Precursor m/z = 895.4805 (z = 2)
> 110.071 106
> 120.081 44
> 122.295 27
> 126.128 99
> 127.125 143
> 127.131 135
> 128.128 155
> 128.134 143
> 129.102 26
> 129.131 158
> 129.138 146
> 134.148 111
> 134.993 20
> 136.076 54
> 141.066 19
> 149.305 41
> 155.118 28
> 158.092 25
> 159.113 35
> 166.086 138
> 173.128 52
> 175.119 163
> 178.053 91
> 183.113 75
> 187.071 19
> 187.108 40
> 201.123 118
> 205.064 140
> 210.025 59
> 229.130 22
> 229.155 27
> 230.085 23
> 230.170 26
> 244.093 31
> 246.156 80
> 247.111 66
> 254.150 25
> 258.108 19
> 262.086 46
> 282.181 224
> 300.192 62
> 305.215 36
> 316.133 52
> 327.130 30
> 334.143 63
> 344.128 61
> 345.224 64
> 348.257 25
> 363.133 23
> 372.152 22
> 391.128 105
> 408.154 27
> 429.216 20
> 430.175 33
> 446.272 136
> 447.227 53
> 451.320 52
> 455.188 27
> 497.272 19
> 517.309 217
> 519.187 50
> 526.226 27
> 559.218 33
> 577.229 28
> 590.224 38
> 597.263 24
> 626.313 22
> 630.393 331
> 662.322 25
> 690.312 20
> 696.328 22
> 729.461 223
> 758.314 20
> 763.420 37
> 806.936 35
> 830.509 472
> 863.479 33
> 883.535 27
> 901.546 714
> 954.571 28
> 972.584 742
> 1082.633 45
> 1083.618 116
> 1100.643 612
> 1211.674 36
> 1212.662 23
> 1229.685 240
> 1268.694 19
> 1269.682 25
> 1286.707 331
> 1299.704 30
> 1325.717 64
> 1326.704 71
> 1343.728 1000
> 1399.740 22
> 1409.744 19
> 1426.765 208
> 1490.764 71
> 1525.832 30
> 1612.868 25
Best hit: ISVM(ox)GGEQAATVLATVAR
Estimated confidence: 0.99
PTMs: oxidation on M4; Formula: C75H132N22O26S; Calculated mass: 1788.9404 Da; Mass error: +3.4 ppm; Precursor neutral mass: 1788.946 Da
Peak labels: 175.119 y1; 246.156 y2; 345.224 y3; 446.272 y4; 517.309 y5; 630.393 y6; 729.461 y7; 830.509 y8; 901.546 y9; 972.584 y10; 1100.643 y11; 1229.685 y12; 1286.707 y13; 1343.728 y14; 1490.764 y15; 201.123 b2; 300.192 b3; 447.227 b4; 690.312 b7; 158.092 y1-NH3; 229.130 y2-NH3; 883.535 y9-H2O; 954.571 y10-H2O; 1082.633 y11-H2O; 1083.618 y11-NH3; 1211.674 y12-H2O; 1212.662 y12-NH3; 1268.694 y13-H2O; 1269.682 y13-NH3; 1325.717 y14-H2O; 1326.704 y14-NH3; 1426.765 y15-CH4SO; 1525.832 y16-CH4SO; 1612.868 y17-CH4SO; 183.113 b2-H2O; 282.181 b3-H2O; 429.216 b4-H2O; 497.272 b6-CH4SO; 626.313 b7-CH4SO; 173.128 a2; 662.322 a7; 863.479 prec-CH4SO++; 159.113 int SV-CO; 187.071 int GE; 187.108 int SV; 205.064 int M(ox)G; 244.093 int GGE; 247.111 int VM(ox); 258.108 int EQ; 262.086 int M(ox)GG; 316.133 int SVM(ox)-H2O; 334.143 int SVM(ox); 372.152 int GGEQ; 391.128 int M(ox)GGE

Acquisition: Species listed for the study: Acyrthosiphon pisum and Mus musculus. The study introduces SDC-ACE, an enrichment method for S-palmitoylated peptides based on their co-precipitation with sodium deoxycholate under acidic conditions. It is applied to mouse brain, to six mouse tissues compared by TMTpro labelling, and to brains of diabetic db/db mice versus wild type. Conditions of this sample: material: tissue membrane protein fraction (pooled TMT mix of six tissues); tmt channels: kidney, heart, brain, liver, brown adipose tissue, white adipose tissue (2 replicates each), tissue mixture; extract: SDC-ACE enriched de-palmitoylated peptides; method: TMTpro labelling, high pH RP fractionation, Orbitrap Exploris 480, HCD; fraction: high pH fraction 03. The protease here was trypsin. The method of fragmentation was HCD.